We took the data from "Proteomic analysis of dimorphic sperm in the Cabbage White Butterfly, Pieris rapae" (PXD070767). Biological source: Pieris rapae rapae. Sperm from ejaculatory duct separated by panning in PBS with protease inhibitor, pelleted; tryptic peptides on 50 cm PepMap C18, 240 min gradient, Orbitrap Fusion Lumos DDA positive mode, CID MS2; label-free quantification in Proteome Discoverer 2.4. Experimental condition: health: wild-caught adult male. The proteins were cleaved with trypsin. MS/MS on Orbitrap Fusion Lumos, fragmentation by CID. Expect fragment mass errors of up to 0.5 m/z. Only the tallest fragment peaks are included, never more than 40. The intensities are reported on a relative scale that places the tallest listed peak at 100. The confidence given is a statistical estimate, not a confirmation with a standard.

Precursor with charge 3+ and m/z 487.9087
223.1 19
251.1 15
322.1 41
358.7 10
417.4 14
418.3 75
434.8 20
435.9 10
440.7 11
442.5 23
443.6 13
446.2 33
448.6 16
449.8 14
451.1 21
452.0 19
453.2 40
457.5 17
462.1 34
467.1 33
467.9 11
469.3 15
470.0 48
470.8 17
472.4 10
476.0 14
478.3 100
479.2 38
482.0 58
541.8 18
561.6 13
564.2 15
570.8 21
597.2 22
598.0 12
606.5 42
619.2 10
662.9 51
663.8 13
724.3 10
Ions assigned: 223.1 (a(2)) | 251.1 (b(2)) | 322.1 (y(2)) | 442.5 (y(10)^3) | 451.1 (y(3)) | 482.0 (parent-18^3) | 541.8 (y(8)^2) | 564.2 (y(4)) | 570.8 (b(9)^2) | 606.5 (y(9)^2) | 662.9 (y(10)^2) | 724.3 (y(5))
Match: HIEKETC(+57.02)IEFR 0.99
PTMs: carbamidomethylation on C7
Elemental formula: C63H100N18O20S
Share of listed intensity explained: 33%
Cleavages seen: 7 of 10
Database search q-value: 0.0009
Measured neutral mass: 1460.704 Da